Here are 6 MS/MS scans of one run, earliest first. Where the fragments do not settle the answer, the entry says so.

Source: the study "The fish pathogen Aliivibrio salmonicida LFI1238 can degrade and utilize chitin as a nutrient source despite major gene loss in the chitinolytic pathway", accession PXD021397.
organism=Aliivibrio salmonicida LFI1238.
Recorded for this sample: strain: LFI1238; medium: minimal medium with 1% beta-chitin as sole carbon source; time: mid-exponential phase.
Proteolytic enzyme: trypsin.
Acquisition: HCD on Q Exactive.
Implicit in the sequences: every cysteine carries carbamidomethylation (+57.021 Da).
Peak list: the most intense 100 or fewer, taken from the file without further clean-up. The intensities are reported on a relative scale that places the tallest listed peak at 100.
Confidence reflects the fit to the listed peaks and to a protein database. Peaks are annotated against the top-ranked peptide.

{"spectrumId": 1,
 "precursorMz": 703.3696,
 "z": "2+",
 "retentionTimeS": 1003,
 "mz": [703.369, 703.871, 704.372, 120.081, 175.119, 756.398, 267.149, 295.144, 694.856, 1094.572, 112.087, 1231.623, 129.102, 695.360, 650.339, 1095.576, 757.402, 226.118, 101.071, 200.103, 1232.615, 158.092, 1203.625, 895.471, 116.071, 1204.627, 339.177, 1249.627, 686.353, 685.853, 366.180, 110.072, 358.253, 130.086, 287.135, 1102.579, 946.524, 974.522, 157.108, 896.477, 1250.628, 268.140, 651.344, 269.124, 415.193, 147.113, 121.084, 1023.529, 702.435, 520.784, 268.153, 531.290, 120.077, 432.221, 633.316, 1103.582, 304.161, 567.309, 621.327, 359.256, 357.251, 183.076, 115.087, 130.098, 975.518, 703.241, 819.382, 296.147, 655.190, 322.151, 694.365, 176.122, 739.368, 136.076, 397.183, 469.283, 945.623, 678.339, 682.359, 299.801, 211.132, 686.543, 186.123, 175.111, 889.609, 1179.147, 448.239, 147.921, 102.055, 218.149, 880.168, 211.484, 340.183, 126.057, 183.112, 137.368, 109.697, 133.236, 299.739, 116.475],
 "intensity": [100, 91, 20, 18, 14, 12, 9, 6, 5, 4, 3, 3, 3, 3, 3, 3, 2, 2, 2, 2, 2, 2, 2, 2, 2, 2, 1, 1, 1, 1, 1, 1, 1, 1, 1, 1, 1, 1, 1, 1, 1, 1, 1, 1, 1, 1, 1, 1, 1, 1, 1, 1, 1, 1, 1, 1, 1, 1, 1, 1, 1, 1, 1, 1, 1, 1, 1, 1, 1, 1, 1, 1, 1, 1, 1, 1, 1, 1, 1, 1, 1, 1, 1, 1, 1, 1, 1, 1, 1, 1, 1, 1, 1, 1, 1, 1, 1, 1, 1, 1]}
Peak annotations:
175.12: y1 +R
304.16: y2 +E
432.22: y3 +Q
531.29: y4 +V
756.40: y6 +PQ
520.78: y8^2 +QR
295.14: b2 +FF
366.18: b3 +A
650.34: b5 +QR
974.52: b8 +PQV
1102.58: b9 +Q
1231.62: b10 +E
157.11: y1-18
158.09: y1-17
287.14: y2-17
415.19: y3-17
739.37: y6-17
895.47: y7-17
448.24: y7-17^2
1023.53: y8-17
1094.57: y9-17
621.33: y10-17^2
633.32: b5-17
267.15: a2
946.52: a8
1203.63: a10
694.37: parent-18^2
694.86: parent-17^2
703.37: parent^2
200.10: int. AQ
226.12: int. PQ
101.07: immonium Q
102.06: immonium E
112.09: immonium R-17
120.08: immonium F
121.08: immonium F+i
176.12: y1+i
268.15: a2+i
296.15: b2+i
651.34: b5+i
695.36: parent-17^2+i
703.87: parent^2+i
704.37: parent^2+2i
757.40: y6+i
896.48: y7-17+i
975.52: b8+i
1095.58: y9-17+i
1103.58: b9+i
1204.63: a10+i
1232.62: b10+i
Possible identities:
1. FFAQRPQVQER (prob. 99%)
PTMs: none; Precursor error: -1.1 ppm; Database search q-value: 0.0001; Order not shown by the fragments: Q4-R5, P6-Q7

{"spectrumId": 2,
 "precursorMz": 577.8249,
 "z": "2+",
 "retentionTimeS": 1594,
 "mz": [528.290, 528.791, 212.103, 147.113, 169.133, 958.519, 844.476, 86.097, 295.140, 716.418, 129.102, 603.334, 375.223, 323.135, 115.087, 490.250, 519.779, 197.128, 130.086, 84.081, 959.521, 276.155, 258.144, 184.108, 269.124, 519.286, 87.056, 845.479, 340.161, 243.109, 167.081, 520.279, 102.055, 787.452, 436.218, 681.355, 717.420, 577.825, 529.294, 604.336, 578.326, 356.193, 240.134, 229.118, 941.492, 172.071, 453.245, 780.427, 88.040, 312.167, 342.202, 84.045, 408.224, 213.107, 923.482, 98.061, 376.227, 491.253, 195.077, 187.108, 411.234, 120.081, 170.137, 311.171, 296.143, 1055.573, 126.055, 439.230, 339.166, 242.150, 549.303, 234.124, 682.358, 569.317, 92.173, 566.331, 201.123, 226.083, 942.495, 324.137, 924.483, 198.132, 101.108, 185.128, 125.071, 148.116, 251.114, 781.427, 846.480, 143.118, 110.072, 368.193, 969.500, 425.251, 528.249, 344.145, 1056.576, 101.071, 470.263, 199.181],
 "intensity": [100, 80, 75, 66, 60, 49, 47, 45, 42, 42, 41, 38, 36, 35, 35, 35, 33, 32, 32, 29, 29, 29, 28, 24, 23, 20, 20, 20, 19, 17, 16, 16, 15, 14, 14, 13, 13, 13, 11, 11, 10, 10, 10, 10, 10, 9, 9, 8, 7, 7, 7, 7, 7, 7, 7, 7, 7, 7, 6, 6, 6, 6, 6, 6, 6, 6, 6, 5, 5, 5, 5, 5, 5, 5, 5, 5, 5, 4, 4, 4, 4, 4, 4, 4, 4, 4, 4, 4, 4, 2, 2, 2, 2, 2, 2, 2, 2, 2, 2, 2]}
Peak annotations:
147.11: y1 +K
276.16: y2 +E
375.22: y3 +V
490.25: y4 +D
603.33: y5 +L
716.42: y6 +L
787.45: y7 +A
844.48: y8 +G
958.52: y9 +N
1055.57: y10 +P
528.29: y10^2
197.13: b2 +VP
311.17: b3 +N
368.19: b4 +G
439.23: b5 +A
780.43: b8 +LLD
129.10: y1-18
130.09: y1-17
258.14: y2-18
941.49: y9-17
519.29: y10-18^2
519.78: y10-17^2
169.13: a2
411.23: a5
577.83: parent^2
172.07: int. NG
184.11: int. PN-28
185.13: int. AL
201.12: int. LD-28
212.10: int. PN
229.12: int. LD
242.15: int. GAL
243.11: int. NGA
269.12: int. PNG
340.16: int. PNGA
342.20: int. LLD
344.15: int. DVE
356.19: int. NGAL
453.25: int. PNGAL
566.33: int. PNGALL
84.05: immonium E-18
84.08: immonium K-17
86.10: immonium L/I
87.06: immonium N
88.04: immonium D
101.11: immonium K
102.06: immonium E
148.12: y1+i
170.14: a2+i
198.13: b2+i
213.11: int. PN+i
376.23: y3+i
491.25: y4+i
520.28: y10-17^2+i
528.79: y10^2+i
529.29: y10^2+2i
578.33: parent^2+i
604.34: y5+i
717.42: y6+i
781.43: b8+i
845.48: y8+i
846.48: y8+2i
942.50: y9-17+i
959.52: y9+i
1056.58: y10+i
Possible identities:
1. VPNGALLDVEK (prob. 99%)
PTMs: none; Precursor error: +0.8 ppm; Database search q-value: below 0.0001; Order not shown by the fragments: none

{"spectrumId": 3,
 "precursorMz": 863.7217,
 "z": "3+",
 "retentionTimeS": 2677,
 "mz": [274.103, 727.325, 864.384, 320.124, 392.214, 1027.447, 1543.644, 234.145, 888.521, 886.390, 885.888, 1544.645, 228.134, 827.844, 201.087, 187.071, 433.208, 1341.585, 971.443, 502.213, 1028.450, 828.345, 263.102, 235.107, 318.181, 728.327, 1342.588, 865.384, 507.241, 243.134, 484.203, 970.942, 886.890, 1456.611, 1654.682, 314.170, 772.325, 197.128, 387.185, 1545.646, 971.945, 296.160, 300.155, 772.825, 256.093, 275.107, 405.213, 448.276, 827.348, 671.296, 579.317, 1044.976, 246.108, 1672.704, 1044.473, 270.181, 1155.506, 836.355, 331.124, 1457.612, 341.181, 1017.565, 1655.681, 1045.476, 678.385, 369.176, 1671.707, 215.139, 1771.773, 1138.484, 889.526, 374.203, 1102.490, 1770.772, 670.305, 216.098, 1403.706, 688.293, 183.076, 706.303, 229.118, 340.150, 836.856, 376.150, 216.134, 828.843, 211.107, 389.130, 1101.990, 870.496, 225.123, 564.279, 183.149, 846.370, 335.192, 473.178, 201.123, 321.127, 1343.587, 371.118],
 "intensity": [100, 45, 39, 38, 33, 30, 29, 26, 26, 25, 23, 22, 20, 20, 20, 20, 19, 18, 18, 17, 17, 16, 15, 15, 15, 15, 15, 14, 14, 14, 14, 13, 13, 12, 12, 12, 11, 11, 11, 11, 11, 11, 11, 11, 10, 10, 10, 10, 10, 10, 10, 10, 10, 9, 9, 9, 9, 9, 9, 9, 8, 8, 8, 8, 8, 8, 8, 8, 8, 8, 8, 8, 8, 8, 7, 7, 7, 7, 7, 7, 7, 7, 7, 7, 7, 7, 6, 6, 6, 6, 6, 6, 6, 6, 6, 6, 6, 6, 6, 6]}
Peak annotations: none made
Possible identities: no reliable match
Part of the spectrum fits: EALANTVVDM(+15.99)KDGDVEPIVMTLSK (3+), giving b2 201.09, y2 234.15, b3 314.17, y4 448.28, y5 579.32, y6 678.39, y8 888.52, y9 1017.57, y13 1403.71

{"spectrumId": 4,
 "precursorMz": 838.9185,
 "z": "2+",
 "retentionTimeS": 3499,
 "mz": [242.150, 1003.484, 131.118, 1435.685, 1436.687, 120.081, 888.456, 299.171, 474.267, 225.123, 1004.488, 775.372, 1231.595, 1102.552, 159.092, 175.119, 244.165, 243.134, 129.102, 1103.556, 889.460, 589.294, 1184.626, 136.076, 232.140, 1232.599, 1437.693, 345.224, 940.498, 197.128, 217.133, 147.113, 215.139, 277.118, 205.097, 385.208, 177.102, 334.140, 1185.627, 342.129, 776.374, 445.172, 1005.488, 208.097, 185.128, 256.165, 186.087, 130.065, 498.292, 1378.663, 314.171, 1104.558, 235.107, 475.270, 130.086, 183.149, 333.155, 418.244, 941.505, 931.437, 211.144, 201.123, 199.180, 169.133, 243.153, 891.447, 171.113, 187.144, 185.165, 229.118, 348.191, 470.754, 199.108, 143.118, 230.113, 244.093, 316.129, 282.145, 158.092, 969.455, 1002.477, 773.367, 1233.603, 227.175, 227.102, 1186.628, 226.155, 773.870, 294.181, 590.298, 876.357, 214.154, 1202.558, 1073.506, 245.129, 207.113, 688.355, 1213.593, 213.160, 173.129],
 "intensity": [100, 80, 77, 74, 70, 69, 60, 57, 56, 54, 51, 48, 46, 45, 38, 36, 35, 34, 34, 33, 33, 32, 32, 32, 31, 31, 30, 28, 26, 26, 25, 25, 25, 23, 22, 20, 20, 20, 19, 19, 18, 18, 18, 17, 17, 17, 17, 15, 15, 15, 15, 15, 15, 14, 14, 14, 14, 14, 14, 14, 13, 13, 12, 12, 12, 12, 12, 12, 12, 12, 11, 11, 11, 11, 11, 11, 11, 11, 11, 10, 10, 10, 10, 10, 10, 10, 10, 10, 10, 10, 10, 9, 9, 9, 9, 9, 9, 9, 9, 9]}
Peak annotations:
175.12: y1 +R
232.14: y2 +G
345.22: y3 +I
474.27: y4 +E
589.29: y5 +D
775.37: y6 +W
888.46: y7 +L
1003.48: y8 +D
1102.55: y9 +V
1231.60: y10 +E
1378.66: y11 +F
1435.69: y12 +G
242.15: b2 +LQ
299.17: b3 +G
158.09: y1-17
1213.59: y10-18
773.37: y13-18^2
225.12: b2-17
282.15: b3-17
214.15: a2
143.12: int. IG-28
171.11: int. IG
177.10: int. GF-28
186.09: int. QG
201.12: int. EV-28
205.10: int. GF
215.14: int. EI-28
229.12: int. EV
243.13: int. EI
277.12: int. FE
316.13: int. GFE-18
333.16: int. QGF
334.14: int. GFE
120.08: immonium F
159.09: immonium W
243.15: b2+i
475.27: y4+i
590.30: y5+i
773.87: y13-18^2+i
776.37: y6+i
889.46: y7+i
1004.49: y8+i
1005.49: y8+2i
1103.56: y9+i
1104.56: y9+2i
1232.60: y10+i
1233.60: y10+2i
1436.69: y12+i
1437.69: y12+2i
Possible identities:
1. LQGFEVDLWDEIGR (prob. 99%)
PTMs: none; Precursor error: +1.1 ppm; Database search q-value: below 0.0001; Order not shown by the fragments: L1-Q2

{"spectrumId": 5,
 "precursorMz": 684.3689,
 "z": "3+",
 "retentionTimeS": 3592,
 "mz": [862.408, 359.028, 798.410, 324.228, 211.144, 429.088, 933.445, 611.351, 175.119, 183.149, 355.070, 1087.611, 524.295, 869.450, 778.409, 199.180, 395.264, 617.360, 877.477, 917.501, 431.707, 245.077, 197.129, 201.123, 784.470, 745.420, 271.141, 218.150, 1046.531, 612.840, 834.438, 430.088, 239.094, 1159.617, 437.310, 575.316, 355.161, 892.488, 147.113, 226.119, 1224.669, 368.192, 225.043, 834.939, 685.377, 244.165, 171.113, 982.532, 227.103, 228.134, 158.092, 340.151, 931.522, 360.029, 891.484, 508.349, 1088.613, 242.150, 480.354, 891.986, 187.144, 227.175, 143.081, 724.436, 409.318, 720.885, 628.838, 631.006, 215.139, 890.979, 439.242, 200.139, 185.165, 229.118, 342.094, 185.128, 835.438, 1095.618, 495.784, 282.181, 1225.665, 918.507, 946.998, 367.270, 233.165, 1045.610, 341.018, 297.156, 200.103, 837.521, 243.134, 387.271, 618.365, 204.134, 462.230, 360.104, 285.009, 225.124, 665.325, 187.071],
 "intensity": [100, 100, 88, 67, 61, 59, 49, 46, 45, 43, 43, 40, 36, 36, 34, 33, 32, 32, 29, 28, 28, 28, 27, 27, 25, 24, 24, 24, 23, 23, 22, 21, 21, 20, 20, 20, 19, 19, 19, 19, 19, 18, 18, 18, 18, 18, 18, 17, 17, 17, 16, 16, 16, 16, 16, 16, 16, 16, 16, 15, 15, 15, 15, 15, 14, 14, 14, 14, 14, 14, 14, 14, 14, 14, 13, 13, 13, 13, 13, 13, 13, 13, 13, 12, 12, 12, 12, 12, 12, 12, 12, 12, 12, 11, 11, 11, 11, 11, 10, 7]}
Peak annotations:
175.12: y1 +R
387.27: y3 +VL
617.36: y5 +TE
917.50: y8 +SNV
1087.61: y10 +GL
1224.67: y11 +H
612.84: y11^2
834.44: y15^2
890.98: y16^2 +L
143.08: b2 +AA
271.14: b3 +Q
158.09: y1-17
618.37: y5+i
834.94: y15^2+i
835.44: y15^2+2i
891.48: y16^2+i
891.99: y16^2+2i
892.49: y16^2+3i
918.51: y8+i
1088.61: y10+i
1225.67: y11+i
Possible identities:
1. AAQLDLSQHGLSNVTEVLR (prob. 90%)
PTMs: none; Precursor error: +2.0 ppm; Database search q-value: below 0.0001; Order not shown by the fragments: D5-Q8, G10-L11, S12-V14, T15-E16, V17-L18

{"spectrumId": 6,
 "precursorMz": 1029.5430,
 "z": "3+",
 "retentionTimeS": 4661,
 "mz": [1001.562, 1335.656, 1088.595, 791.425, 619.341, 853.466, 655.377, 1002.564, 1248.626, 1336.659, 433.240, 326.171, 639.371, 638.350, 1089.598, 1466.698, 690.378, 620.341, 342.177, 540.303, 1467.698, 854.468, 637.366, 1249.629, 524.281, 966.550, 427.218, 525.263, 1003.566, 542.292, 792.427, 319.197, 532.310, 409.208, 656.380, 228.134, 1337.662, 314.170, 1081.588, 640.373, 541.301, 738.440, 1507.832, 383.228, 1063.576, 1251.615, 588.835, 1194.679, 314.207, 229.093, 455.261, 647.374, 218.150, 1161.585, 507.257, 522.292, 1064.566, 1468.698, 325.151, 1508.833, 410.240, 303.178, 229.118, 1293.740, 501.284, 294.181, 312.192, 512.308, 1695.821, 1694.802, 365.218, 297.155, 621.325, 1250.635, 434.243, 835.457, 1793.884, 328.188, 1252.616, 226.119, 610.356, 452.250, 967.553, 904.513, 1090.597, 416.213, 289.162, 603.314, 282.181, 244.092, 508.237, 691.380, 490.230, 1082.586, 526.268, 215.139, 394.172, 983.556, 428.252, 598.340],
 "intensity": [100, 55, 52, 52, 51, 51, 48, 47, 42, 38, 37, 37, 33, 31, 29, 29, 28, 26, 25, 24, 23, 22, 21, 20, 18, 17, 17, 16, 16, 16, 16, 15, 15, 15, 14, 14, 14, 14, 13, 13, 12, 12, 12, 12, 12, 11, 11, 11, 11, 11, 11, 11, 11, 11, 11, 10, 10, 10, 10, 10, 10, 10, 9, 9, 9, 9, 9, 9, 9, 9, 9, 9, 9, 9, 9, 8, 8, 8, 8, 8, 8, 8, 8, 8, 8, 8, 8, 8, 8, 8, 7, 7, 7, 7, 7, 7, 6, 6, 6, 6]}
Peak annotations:
218.15: y2 +AK
319.20: y3 +T
433.24: y4 +N
532.31: y5 +V
619.34: y6 +S
690.38: y7 +A
791.43: y8 +T
904.51: y9 +I
1001.56: y10 +P
501.28: y10^2
1088.60: y11 +S
1248.63: y12 +C
1335.66: y13 +S
1466.70: y14 +M
1694.80: y16 +DI
1793.88: y17 +V
314.21: b3 +SIL
428.25: b4 +N
542.29: b5 +N
655.38: b6 +L
1081.59: b10
1194.68: b11 +L
1293.74: b12 +V
1507.83: b14 +VD
416.21: y4-17
983.56: y10-18
410.24: b4-18
524.28: b5-18
525.26: b5-17
637.37: b6-18
638.35: b6-17
1063.58: b10-18
215.14: int. TL
228.13: int. LN
229.09: int. NN
229.12: int. LD
294.18: int. PIT-18
312.19: int. PIT
314.17: int. VVD
326.17: int. PLD
328.19: int. VDI
342.18: int. LNN
383.23: int. PITA
427.22: int. PLDT
455.26: int. ILNN
540.30: int. PLDTL
639.37: int. PLDTLV
434.24: y4+i
526.27: b5-17+i
541.30: int. PLDTL+i
620.34: y6+i
640.37: int. PLDTLV+i
656.38: b6+i
691.38: y7+i
792.43: y8+i
1002.56: y10+i
1003.57: y10+2i
1082.59: b10+i
1089.60: y11+i
1090.60: y11+2i
1249.63: y12+i
1250.64: y12+2i
1336.66: y13+i
1337.66: y13+2i
1467.70: y14+i
1468.70: y14+2i
1508.83: b14+i
Possible identities:
1. SILNNLPLDTLVVDIMSCSPITASVNTAK (prob. 99%)
PTMs: only the fixed ones; Precursor error: +1.1 ppm; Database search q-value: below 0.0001; Order not shown by the fragments: S1-L3, P7-T10, A28-K29